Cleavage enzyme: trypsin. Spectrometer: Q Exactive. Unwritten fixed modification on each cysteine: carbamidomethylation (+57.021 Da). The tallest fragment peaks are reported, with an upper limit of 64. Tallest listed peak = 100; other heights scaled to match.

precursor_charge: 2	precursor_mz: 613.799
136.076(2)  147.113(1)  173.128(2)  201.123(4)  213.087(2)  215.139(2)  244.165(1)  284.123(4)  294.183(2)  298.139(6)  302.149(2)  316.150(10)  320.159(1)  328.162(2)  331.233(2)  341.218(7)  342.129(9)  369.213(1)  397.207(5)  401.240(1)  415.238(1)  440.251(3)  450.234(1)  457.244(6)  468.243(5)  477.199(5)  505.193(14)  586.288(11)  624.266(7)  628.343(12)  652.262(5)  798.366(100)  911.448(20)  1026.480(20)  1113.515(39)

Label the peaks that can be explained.
147.113 is y(1), 294.183 is y(2), 457.244 is y(3), 586.288 is y(4), 798.366 is y(6), 911.448 is y(7), 1026.480 is y(8), 1113.515 is y(9), 201.123 is b(2), 316.150 is b(3), 298.139 is b(3)-H2O, 173.128 is a(2), 213.087 is int. PD, 342.129 is int. PDE, 505.193 is int. PDEY, 652.262 is int. PDEYF, 136.076 is Y immonium

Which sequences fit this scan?
ISN[Deamidated]IPDEYFK (prob. 99%)

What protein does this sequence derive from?
Lumican (LUM, P51884), residues 217 to 226.

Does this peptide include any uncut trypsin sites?
Zero.